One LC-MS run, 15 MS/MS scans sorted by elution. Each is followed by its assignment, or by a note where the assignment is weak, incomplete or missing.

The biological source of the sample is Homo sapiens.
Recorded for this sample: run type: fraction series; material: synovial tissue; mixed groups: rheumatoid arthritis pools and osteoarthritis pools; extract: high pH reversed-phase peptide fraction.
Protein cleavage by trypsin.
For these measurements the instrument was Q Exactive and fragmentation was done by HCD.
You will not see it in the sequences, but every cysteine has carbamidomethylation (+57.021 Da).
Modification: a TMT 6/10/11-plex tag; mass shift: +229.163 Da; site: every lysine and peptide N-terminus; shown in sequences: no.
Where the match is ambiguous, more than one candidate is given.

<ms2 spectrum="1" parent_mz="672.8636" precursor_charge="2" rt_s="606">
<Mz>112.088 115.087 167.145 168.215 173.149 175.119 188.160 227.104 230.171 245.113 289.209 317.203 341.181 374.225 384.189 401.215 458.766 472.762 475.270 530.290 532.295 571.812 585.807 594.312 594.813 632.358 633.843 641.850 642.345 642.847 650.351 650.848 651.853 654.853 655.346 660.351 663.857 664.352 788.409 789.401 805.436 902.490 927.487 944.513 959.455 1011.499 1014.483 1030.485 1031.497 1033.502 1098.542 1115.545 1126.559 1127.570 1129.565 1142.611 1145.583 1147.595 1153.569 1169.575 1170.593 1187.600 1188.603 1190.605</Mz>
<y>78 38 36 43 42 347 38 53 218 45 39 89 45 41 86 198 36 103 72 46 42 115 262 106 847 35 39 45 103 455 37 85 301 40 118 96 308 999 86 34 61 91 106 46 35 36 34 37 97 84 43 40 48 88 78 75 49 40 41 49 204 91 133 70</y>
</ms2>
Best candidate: SGTGQQRPER
Match probability: 0.99
Close rivals: none
Precursor neutral mass: 1343.713 Da
Peptide ends: one end was not made by the enzyme
Ion assignments: 664.352 is precursor-NH3++; 175.119 is y1; 663.857 is precursor-H2O++; 585.807 is b9++; 230.171 is intact tag; 401.215 is y3; 927.487 is b7-NH3; 642.345 is b5-H2O; 472.762 is b7++; 660.351 is b5; 317.203 is b1; 788.409 is b6; 384.189 is y3-NH3; 112.088 is imm R-NH3; 475.270 is b3; 227.104 is internal PE; 944.513 is b7; 532.295 is b4; 374.225 is b2; 289.209 is a1; 1011.499 is y9-NH3; 632.358 is a5

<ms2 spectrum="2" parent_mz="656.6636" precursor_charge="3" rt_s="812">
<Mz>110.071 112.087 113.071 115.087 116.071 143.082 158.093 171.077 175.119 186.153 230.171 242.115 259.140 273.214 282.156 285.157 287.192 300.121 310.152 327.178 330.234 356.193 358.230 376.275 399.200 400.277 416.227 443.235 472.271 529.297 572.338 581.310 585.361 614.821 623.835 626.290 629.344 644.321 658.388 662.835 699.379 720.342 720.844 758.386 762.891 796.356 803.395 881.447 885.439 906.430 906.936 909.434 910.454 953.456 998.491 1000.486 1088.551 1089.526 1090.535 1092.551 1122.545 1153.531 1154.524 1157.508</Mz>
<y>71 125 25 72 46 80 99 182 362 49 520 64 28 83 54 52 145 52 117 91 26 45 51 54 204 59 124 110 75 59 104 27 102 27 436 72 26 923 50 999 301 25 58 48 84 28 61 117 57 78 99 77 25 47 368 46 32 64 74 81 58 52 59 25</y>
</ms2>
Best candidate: GANGDP[+15.9949]GRP[+15.9949]GEP[+15.9949]GLP[+15.9949]GAR
Match probability: 0.70
Close rivals: none
Precursor neutral mass: 1966.969 Da
Ion assignments: 662.835 is y13++; 644.321 is b5; 230.171 is intact tag; 998.491 is y10; 175.119 is y1; 699.379 is y7; 399.200 is y4-NH3; 171.077 is internal P[+15.9949]G; 287.192 is b1; 112.087 is imm R-NH3; 416.227 is y4; 158.093 is y1-NH3; 327.178 is internal P[+15.9949]GR; 143.082 is internal P[+15.9949]G-CO; 472.271 is b3; 626.290 is internal P[+15.9949]GRP[+15.9949]GE; 242.115 is internal P[+15.9949]GA; 529.297 is b4; 1122.545 is b10-H2O; 885.439 is y9; 300.121 is internal P[+15.9949]GE; 285.157 is y6-NH3++; 358.230 is b2; 330.234 is a2; 720.342 is b13++

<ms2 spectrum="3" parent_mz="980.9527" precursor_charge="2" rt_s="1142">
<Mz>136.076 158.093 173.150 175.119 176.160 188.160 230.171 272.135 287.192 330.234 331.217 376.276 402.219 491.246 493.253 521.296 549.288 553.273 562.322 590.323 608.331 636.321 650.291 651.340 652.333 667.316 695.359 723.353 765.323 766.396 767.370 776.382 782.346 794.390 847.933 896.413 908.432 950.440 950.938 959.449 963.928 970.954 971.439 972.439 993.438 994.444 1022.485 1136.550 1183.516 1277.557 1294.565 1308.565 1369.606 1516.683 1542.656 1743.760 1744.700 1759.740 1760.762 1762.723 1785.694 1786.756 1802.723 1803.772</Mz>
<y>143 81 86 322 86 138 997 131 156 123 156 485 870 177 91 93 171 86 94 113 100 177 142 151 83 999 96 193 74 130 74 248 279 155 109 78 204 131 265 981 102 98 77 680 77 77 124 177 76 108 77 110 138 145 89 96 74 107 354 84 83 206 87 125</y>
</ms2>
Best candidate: GDFSSANN[+0.9840]RDNTYNR
Match probability: 0.55
Close rivals: GDFSSANNR[+0.9840]DNTYNR 0.30
Precursor neutral mass: 1959.891 Da
Ion assignments for the first candidate: 667.316 is y5; 230.171 is intact tag; 402.219 is b2; 972.439 is precursor-NH3++; 175.119 is y1; 782.346 is y6; 776.382 is b6-H2O; 908.432 is b7; 723.353 is b5; 636.321 is b4; 549.288 is b3; 287.192 is b1; 794.390 is b6; 136.076 is imm Y; 650.291 is y5-NH3; 272.135 is y2-NH3; 766.396 is a6; 1308.565 is y11-NH3; 1277.557 is b10-NH3; 695.359 is a5; 521.296 is a3; 1542.656 is y13-NH3; 553.273 is y4; 158.093 is y1-NH3; 765.323 is y6-NH3

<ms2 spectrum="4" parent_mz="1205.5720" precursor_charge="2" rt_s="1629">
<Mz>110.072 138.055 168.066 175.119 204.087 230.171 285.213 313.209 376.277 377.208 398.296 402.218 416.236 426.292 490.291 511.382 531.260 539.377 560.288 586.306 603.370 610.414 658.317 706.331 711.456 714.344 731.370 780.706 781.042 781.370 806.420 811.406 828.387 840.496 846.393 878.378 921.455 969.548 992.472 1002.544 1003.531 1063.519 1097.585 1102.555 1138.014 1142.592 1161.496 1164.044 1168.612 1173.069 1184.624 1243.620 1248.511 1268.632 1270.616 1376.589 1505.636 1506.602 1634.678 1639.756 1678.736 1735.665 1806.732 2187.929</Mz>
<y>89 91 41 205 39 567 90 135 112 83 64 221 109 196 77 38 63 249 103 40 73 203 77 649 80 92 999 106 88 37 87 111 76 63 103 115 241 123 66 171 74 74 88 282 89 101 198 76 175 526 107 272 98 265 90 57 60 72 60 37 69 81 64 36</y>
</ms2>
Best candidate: GDGTFVDAAASAGVDDPHQHGR picked at isotope +1
Match probability: 0.90
Close rivals: none
Precursor neutral mass: 2409.129 Da (M+1 peak)
Ion assignments: 731.370 is y6; 230.171 is intact tag; 921.455 is b7; 402.218 is b2; 175.119 is y1; 846.393 is y7; 560.288 is b4; 714.344 is y6-NH3; 110.072 is imm H; 806.420 is b6; 828.387 is y7-H2O; 1063.519 is b9; 992.472 is b8

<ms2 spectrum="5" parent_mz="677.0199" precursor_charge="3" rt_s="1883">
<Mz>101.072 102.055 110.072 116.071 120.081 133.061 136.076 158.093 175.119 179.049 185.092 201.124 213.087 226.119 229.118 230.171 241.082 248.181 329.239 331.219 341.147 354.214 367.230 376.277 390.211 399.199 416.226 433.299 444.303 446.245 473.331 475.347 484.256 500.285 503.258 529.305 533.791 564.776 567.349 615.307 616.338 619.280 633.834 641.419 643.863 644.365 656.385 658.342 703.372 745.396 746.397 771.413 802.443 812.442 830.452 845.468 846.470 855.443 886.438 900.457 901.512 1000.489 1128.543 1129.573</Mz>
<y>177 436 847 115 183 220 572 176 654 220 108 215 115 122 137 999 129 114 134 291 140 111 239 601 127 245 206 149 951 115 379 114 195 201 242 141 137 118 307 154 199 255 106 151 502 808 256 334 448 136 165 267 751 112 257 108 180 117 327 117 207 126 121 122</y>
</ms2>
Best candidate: TIPDDDNQVVSLSPGSR
Match probability: 0.99
Close rivals: none
Precursor neutral mass: 2028.038 Da
Peptide ends: one end was not made by the enzyme
Ion assignments: 230.171 is intact tag; 444.303 is b2; 802.443 is y8; 175.119 is y1; 703.372 is y7; 886.438 is b6; 331.219 is b1; 771.413 is b5; 656.385 is b4; 399.199 is y4-NH3; 503.258 is y5; 901.512 is y9; 416.226 is y4; 616.338 is y6; 101.072 is imm Q; 158.093 is y1-NH3; 1000.489 is b7; 1128.543 is b8

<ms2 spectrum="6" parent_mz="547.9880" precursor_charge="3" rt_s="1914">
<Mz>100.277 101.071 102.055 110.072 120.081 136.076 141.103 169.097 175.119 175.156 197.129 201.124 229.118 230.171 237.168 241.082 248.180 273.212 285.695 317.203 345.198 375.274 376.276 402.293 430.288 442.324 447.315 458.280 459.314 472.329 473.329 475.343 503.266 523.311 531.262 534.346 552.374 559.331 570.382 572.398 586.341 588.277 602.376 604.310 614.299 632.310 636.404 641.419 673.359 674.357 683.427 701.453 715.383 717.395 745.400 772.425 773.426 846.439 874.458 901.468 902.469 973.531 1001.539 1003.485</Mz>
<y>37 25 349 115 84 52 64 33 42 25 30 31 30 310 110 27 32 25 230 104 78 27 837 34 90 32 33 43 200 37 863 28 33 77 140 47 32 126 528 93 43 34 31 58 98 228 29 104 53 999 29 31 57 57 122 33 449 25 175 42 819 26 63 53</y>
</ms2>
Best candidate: SIEDVEVAPPK
Match probability: 0.99
Close rivals: none
Precursor neutral mass: 1640.942 Da
Peptide ends: one end was not made by the enzyme
Ion assignments: 674.357 is b4; 473.329 is y2; 376.276 is y1; 902.469 is b6; 570.382 is y3; 773.426 is b5; 102.055 is imm E; 230.171 is intact tag; 285.695 is y3++; 559.331 is b3; 237.168 is y2++; 641.419 is y4; 317.203 is b1; 430.288 is b2; 141.103 is internal AP-CO; 1001.539 is b7; 402.293 is a2; 169.097 is internal AP; 552.374 is y3-H2O; 201.124 is internal VE-CO; 229.118 is internal VE

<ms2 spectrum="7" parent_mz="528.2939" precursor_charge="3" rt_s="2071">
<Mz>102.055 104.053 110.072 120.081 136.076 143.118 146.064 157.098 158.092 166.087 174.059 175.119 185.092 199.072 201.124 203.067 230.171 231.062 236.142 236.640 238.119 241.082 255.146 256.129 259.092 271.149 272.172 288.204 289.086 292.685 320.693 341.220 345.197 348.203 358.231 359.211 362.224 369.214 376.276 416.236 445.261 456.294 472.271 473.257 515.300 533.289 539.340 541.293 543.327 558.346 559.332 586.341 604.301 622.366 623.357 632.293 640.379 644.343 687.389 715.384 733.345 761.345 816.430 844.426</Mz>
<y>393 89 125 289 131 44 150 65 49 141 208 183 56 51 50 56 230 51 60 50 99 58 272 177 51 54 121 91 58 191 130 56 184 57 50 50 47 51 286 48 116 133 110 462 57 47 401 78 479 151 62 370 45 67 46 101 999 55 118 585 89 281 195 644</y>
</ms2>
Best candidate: N[+0.9840]QLEEVPSALPR
Match probability: 0.99
Close rivals: none
Precursor neutral mass: 1581.860 Da
Ion assignments: 640.379 is y6; 844.426 is b5; 715.384 is b4; 543.327 is y5; 473.257 is b2; 102.055 is imm E; 586.341 is b3; 255.146 is y2-NH3; 230.171 is intact tag; 816.430 is a5; 345.197 is b1; 175.119 is y1; 256.129 is internal PSA; 558.346 is a3; 456.294 is y4; 320.693 is y6++; 272.172 is y2; 687.389 is a4; 445.261 is a2; 238.119 is internal PSA-H2O; 622.366 is y6-H2O; 157.098 is internal PS-CO; 241.082 is internal EE-H2O; 185.092 is internal PS; 259.092 is internal EE; 369.214 is internal PSAL; 158.092 is y1-NH3; 623.357 is y6-NH3

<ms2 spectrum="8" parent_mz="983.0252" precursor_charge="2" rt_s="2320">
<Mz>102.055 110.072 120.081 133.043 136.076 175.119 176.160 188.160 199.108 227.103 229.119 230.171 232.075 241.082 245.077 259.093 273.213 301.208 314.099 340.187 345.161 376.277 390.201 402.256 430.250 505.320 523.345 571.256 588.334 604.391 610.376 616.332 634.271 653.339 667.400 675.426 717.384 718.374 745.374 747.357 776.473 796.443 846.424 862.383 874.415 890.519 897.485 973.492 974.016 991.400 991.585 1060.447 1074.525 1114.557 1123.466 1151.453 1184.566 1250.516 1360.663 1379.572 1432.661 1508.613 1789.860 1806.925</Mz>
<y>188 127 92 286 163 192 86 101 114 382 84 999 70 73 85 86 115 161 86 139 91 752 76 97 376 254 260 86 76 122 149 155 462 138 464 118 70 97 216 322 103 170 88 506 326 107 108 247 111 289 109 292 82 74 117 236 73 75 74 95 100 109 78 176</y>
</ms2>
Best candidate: AEWEEVTNTAVEK picked at isotope +1
Match probability: 0.99
Close rivals: none
Precursor neutral mass: 1964.036 Da (M+1 peak)
Ion assignments: 230.171 is intact tag; 376.277 is y1; 430.250 is b2; 874.415 is b5; 505.320 is y2; 973.492 is b6; 745.374 is b4; 102.055 is imm E; 301.208 is b1; 616.332 is b3; 604.391 is y3; 675.426 is y4; 273.213 is a1; 974.016 is precursor-NH3++; 890.519 is y6; 776.473 is y5; 402.256 is a2; 846.424 is a5; 1074.525 is b7; 588.334 is a3; 1360.663 is b10; 717.384 is a4

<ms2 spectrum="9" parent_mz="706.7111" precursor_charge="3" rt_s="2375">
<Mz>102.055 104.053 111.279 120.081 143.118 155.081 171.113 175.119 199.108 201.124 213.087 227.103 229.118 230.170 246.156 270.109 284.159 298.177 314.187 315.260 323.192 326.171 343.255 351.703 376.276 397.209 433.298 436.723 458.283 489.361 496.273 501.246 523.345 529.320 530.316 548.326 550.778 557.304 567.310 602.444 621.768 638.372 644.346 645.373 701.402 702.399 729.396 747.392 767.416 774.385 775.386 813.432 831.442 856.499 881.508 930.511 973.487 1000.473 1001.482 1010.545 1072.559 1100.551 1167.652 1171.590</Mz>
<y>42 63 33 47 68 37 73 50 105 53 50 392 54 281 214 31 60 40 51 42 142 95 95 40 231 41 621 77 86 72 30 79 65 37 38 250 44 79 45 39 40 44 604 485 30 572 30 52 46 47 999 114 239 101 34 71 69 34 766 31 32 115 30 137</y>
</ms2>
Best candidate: LDADM[+15.9949]PEVAVEGPN[+0.9840]GK picked at isotope +1
Match probability: 0.45
Close rivals: none
Precursor neutral mass: 2117.111 Da (M+1 peak)
Ion assignments: 433.298 is y2; 644.346 is b4; 702.399 is y5; 645.373 is y4; 227.103 is internal PE; 230.170 is intact tag; 548.326 is y3; 831.442 is y6; 376.276 is y1; 323.192 is y4++; 813.432 is y6-H2O; 199.108 is internal PE-CO; 326.171 is internal PEV; 343.255 is b1; 458.283 is b2; 171.113 is internal VA; 930.511 is y7; 143.118 is internal VA-CO; 104.053 is imm M; 229.118 is internal EV; 201.124 is internal EV-CO; 213.087 is internal PN[+0.9840]; 315.260 is a1; 102.055 is imm E; 397.209 is internal PEVA; 351.703 is y5++; 530.316 is y3-H2O; 155.081 is internal GP; 529.320 is b3; 270.109 is internal GPN[+0.9840]

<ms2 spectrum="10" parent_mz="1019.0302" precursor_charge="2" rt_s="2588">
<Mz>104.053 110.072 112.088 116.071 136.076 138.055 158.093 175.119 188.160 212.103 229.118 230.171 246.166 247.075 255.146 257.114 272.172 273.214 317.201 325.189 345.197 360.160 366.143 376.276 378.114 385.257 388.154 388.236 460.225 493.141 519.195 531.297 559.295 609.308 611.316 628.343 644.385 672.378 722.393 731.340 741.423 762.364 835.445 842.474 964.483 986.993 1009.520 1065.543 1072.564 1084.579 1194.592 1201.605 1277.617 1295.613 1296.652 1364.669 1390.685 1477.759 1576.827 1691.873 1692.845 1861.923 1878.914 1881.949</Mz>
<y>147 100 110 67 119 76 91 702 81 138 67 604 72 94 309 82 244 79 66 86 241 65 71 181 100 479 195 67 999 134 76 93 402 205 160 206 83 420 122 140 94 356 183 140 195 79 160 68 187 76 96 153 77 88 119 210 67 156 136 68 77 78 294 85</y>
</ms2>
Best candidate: DDVLYETETLPNLER picked at isotope +1
Match probability: 0.99
Close rivals: none
Precursor neutral mass: 2036.046 Da (M+1 peak)
Ion assignments: 460.225 is b2; 175.119 is y1; 230.171 is intact tag; 672.378 is b4; 559.295 is b3; 345.197 is b1; 1364.669 is y11; 628.343 is y5; 964.483 is b6; 1072.564 is y9; 835.445 is b5; 1009.520 is precursor-H2O++; 611.316 is y5-NH3; 1477.759 is y12; 1201.605 is y10; 842.474 is y7; 212.103 is internal PN; 1576.827 is y13; 136.076 is imm Y; 112.088 is imm R-NH3; 1194.592 is b8; 741.423 is y6; 531.297 is y4; 158.093 is y1-NH3; 1295.613 is b9; 325.189 is internal LPN; 644.385 is a4; 1861.923 is b14; 1277.617 is b9-H2O; 1065.543 is b7; 1691.873 is y14; 1390.685 is b10-H2O; 317.201 is a1

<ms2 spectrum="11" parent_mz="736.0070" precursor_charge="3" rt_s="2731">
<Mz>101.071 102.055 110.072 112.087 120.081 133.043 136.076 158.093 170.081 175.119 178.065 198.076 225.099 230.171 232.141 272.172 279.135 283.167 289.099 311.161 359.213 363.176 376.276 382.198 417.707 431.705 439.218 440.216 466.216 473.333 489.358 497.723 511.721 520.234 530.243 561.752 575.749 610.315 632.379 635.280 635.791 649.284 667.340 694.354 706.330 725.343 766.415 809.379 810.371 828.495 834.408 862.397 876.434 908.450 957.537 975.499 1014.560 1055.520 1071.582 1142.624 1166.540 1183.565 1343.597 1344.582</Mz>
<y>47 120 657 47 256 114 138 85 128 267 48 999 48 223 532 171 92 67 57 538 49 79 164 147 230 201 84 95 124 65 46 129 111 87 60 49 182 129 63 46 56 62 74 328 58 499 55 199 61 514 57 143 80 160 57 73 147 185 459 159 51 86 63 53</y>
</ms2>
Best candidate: GHGEDHCQFVDSFLDGR picked at isotope +1
Match probability: 0.99
Close rivals: none
Precursor neutral mass: 2204.999 Da (M+1 peak)
Ion assignments: 110.072 is imm H; 232.141 is y2; 725.343 is b5; 694.354 is y6; 175.119 is y1; 120.081 is imm F; 230.171 is intact tag; 431.705 is b6++; 809.379 is y7; 1055.520 is y9; 575.749 is b8++; 908.450 is y8; 862.397 is b6; 610.315 is b4; 102.055 is imm E; 133.043 is imm C(cam); 511.721 is b7++; 158.093 is y1-NH3; 363.176 is b5++; 1343.597 is y11; 649.284 is b9++; 834.408 is a6; 289.099 is internal CQ; 1166.540 is y10-NH3; 101.071 is imm Q; 112.087 is imm R-NH3

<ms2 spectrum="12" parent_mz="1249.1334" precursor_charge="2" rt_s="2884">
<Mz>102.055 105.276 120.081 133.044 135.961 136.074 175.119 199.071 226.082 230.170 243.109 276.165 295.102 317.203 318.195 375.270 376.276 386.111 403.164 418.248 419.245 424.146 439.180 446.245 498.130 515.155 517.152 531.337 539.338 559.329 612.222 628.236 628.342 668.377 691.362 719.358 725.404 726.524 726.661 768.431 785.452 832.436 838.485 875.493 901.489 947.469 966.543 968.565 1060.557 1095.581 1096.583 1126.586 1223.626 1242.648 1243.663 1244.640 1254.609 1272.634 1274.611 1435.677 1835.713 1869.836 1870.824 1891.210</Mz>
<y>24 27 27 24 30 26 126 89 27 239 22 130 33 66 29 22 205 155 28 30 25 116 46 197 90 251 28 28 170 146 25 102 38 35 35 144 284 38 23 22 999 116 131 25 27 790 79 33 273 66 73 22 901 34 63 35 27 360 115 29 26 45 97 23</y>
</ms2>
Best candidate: SELCLDLPDPPEDPVALETR picked at isotope +2
Match probability: 0.99
Close rivals: none
Precursor neutral mass: 2496.252 Da (M+2 peak)
Ion assignments: 785.452 is y7; 1223.626 is y11; 947.469 is b6; 1272.634 is b9; 1060.557 is b7; 230.170 is intact tag; 446.245 is b2; 559.329 is b3; 719.358 is b4; 276.165 is y2; 175.119 is y1; 832.436 is b5; 317.203 is b1; 439.180 is internal DPPE; 1244.640 is a9; 691.362 is a4; 418.248 is a2; 531.337 is a3; 403.164 is internal ELC; 133.044 is imm C(cam); 102.055 is imm E; 768.431 is y7-NH3

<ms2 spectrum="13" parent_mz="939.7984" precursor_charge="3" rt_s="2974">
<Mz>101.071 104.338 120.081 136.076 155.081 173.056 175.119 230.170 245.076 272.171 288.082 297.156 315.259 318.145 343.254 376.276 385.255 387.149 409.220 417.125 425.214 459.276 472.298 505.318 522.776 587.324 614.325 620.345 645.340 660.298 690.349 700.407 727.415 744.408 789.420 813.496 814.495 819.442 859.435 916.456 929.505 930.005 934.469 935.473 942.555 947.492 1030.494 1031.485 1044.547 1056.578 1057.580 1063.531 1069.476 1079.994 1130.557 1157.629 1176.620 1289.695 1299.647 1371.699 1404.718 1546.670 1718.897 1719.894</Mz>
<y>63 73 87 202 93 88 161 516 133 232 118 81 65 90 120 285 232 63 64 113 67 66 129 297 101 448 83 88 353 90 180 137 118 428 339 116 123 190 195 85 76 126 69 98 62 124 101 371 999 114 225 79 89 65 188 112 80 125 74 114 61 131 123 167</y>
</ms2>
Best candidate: TGAGEVN[+0.9840]GDVGDEDLLPGYLNDIPR picked at isotope +1
Match probability: 0.90
Close rivals: none
Precursor neutral mass: 2816.373 Da (M+1 peak)
Ion assignments: 1044.547 is y9; 230.170 is intact tag; 744.408 is b6; 1031.485 is b9; 645.340 is b5; 385.255 is y3; 272.171 is y2; 136.076 is imm Y; 859.435 is b7; 1130.557 is b10; 175.119 is y1; 245.076 is internal DE; 1546.670 is b14; 947.492 is y8; 288.082 is internal N[+0.9840]GD; 727.415 is y6; 417.125 is internal GDED; 1157.629 is y10; 522.776 is y9++; 155.081 is internal PG; 660.298 is internal PGYLND; 318.145 is internal PGY; 173.056 is internal N[+0.9840]G; 916.456 is b8; 614.325 is y5; 459.276 is b3; 387.149 is internal VN[+0.9840]GD

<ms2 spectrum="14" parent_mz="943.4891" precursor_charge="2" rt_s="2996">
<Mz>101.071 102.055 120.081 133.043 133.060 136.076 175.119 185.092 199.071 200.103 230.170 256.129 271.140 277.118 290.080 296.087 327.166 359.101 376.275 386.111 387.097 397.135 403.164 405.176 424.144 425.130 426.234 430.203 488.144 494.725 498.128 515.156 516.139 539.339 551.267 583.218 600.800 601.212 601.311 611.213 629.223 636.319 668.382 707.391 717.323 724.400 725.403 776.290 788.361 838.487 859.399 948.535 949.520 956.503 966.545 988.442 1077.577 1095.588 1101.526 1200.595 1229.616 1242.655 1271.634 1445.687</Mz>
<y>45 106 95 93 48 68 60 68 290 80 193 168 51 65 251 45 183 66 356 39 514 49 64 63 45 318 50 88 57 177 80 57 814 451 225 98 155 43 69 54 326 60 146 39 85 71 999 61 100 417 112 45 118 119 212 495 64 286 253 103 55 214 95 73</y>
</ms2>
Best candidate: NEEDAAELVALAQAVN
Match probability: 0.90
Close rivals: none
Precursor neutral mass: 1884.964 Da
Peptide ends: one end was not made by the enzyme
Ion assignments: 988.442 is b7; 1101.526 is b8; 230.170 is intact tag; 859.399 is b6; 102.055 is imm E; 1200.595 is b9; 788.361 is b5; 1271.634 is b10; 717.323 is b4; 133.060 is y1; 101.071 is imm Q

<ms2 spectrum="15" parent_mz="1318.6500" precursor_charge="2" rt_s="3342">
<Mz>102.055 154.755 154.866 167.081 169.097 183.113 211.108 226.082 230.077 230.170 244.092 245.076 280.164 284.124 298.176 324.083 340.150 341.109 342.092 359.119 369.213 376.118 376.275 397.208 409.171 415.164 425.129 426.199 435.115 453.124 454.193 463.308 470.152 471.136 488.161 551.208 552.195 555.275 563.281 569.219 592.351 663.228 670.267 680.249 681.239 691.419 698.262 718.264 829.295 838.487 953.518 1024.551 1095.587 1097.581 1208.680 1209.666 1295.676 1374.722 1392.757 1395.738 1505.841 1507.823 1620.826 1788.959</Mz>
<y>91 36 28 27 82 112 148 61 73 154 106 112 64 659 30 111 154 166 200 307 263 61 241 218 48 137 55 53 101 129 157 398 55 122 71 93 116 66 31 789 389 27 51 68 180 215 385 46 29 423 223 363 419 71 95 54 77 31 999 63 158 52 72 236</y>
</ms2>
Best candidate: ENDEMPADLPSLAADFVESK
Match probability: 0.90
Close rivals: none
Precursor neutral mass: 2635.285 Da
Peptide ends: one end was not made by the enzyme
Ion assignments: 1392.757 is y11; 284.124 is internal PAD; 838.487 is y5; 1095.587 is y8; 463.308 is y2; 592.351 is y3; 1024.551 is y7; 359.119 is internal NDE; 369.213 is internal PSLA; 376.275 is y1; 1788.959 is y15; 953.518 is y6; 397.208 is internal PADL; 691.419 is y4; 341.109 is internal NDE-H2O; 1505.841 is y12; 230.170 is intact tag; 415.164 is internal MPAD; 1208.680 is y9; 102.055 is imm E; 555.275 is internal PSLAAD; 280.164 is internal LPS-H2O; 376.118 is internal DEM; 298.176 is internal LPS